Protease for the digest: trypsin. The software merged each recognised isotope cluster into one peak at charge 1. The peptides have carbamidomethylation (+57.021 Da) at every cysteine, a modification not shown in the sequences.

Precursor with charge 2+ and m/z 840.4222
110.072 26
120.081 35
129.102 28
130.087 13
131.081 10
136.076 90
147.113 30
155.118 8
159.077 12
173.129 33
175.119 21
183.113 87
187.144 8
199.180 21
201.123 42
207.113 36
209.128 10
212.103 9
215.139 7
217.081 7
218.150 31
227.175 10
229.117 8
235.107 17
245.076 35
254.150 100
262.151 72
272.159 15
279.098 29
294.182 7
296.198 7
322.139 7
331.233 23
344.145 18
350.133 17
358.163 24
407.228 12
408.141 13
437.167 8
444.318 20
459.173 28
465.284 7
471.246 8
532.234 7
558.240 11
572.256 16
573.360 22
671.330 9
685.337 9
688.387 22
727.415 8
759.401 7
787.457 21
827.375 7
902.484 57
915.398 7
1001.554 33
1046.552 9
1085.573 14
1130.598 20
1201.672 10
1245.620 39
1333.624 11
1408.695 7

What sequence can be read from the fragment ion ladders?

The precursor is at m/z 840.4222, its charge is 2+, and its neutral mass is 1678.830 Da.

We read the y series from the C-terminus, starting from water plus a proton (19.018):
y1 147.113: +128.095 = K
y2 218.150: +71.037 = A
y3 331.233: +113.083 = L/I
y4 444.318: +113.085 = L/I
y5 573.360: +129.042 = E
y6 688.387: +115.027 = D
y7 787.457: +99.070 = V
y8 902.484: +115.027 = D
y9 1001.554: +99.070 = V
y10 1130.598: +129.044 = E
y11 1245.620: +115.022 = D
y12 1408.695: +163.075 = Y
Subtracting the last y ion from MH+: 271.14 = maybe D + R; order not shown

b ladder as read from the N-terminus, with a proton (1.007) as the base:
b2 201.123: +200.116 = maybe L/I + S, or T + V; order not shown
b3 272.159: +71.036 = A

These singly charged ions give only part of the sequence: (200.116 Da)AYDEVDVDELLAK. Leu and Ile weigh the same, so both are written L.

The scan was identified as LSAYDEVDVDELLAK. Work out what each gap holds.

LS weighs 200.116, for the gap of 200.116.
Whole peptide: calculated 1678.830 Da, measured 1678.830.

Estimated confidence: secure
Peak identities: [(147.113, "y1"), (218.150, "y2"), (331.233, "y3"), (444.318, "y4"), (573.360, "y5"), (688.387, "y6"), (787.457, "y7"), (902.484, "y8"), (1001.554, "y9"), (1130.598, "y10"), (1245.620, "y11"), (1408.695, "y12"), (201.123, "b2"), (272.159, "b3"), (129.102, "y1-H2O"), (130.087, "y1-NH3"), (183.113, "b2-H2O"), (254.150, "b3-H2O"), (532.234, "b5-H2O"), (173.129, "a2"), (131.081, "internal-SA-CO"), (159.077, "internal-SA"), (199.180, "internal-LL-CO"), (207.113, "internal-AY-CO"), (217.081, "internal-DE-CO"), (227.175, "internal-LL"), (229.117, "internal-EV"), (235.107, "internal-AY"), (245.076, "internal-DE"), (279.098, "internal-YD"), (322.139, "internal-SAY"), (344.145, "internal-DEV"), (350.133, "internal-AYD"), (358.163, "internal-DEL"), (408.141, "internal-YDE"), (437.167, "internal-SAYD"), (459.173, "internal-DEVD"), (471.246, "internal-DELL"), (136.076, "Y immonium")]